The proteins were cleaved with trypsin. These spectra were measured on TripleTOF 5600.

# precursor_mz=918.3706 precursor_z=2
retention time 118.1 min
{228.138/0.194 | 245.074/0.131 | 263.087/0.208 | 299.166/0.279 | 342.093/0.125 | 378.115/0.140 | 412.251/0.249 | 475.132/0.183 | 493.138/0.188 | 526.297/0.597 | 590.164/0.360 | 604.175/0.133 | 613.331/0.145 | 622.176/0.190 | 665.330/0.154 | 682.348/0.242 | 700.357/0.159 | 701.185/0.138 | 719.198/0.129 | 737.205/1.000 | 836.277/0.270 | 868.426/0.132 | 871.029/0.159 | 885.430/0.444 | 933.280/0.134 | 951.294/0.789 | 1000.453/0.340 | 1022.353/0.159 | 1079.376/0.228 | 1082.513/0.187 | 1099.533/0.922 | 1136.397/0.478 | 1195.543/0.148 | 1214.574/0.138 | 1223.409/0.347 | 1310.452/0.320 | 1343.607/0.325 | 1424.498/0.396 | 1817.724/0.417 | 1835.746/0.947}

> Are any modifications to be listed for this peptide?
None.

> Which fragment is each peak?
b2 (228.138), y2-H2O (245.074), y2 (263.087), b3 (299.166), y3 (378.115), b4 (412.251), y4-H2O (475.132), y4 (493.138), b5 (526.297), y5-H2O (604.175), b6 (613.331), y5 (622.176), b7-H2O (682.348), b7 (700.357), y6-H2O (719.198), y6 (737.205), y7 (836.277), b10-NH3 (868.426), b10 (885.430), y8-H2O (933.280), y8 (951.294), b11 (1000.453), y9 (1022.353), y10 (1079.376), b12-NH3 (1082.513), b12 (1099.533), y11 (1136.397), b13 (1214.574), y12 (1223.409), y13 (1310.452), b14 (1343.607), y14 (1424.498), precursor (1835.746)

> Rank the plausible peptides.
LNALNSSGGADVDEDDDE
P(correct): 0.99

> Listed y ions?
y2, y3, y4, y5, y6, y7, y8, y9, y10, y11, y12, y13 and y14.

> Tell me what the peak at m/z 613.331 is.
The signal at m/z 613.331 corresponds to b6, namely the first 6 residues (LNALNS), charge 1+.